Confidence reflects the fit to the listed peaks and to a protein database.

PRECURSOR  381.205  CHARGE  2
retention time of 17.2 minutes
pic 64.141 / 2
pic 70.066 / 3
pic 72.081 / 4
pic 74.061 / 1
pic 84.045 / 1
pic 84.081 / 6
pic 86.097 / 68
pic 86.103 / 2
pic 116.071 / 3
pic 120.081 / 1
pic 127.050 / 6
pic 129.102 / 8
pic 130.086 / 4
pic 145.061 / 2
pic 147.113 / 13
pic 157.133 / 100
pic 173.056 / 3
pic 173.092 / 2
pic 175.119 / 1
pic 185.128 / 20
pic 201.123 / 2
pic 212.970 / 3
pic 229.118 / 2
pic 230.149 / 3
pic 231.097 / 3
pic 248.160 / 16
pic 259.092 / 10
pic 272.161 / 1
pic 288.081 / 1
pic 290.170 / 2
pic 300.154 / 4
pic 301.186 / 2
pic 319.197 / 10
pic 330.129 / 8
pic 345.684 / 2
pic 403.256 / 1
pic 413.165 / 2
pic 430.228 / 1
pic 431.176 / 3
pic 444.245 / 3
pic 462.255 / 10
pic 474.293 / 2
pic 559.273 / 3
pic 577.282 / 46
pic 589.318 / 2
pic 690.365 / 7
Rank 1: ALDSLDK (fairly confident)
Modified residues: none; Molecular formula: C32H56N8O13; Theoretical neutral mass: 760.3967 Da; Cleavages seen: 4 of 6; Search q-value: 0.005; Observed mass: 760.395 Da
Assigned peaks: 84.081 is immonium K-NH3; 86.097 is immonium L/I; 129.102 is y1-H2O; 130.086 is y1-NH3; 147.113 is y1; 157.133 is a2; 185.128 is b2; 201.123 is SL internal; 229.118 is LD internal; 272.161 is a3; 300.154 is b3; 345.684 is y6^2+; 431.176 is DSLD internal; 444.245 is y4-H2O; 462.255 is y4; 559.273 is y5-H2O; 577.282 is y5; 690.365 is y6

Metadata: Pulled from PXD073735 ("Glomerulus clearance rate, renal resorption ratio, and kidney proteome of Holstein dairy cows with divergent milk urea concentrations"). The sample was prepared from Bos taurus. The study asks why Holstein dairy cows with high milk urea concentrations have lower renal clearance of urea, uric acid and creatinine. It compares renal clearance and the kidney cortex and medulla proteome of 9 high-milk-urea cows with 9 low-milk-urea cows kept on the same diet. Sample details: strain: German Holstein; material: kidney cortex and medulla; medium: total mixed ration, 15% crude protein. Digest: trypsin. MS/MS acquired on Q Exactive HF.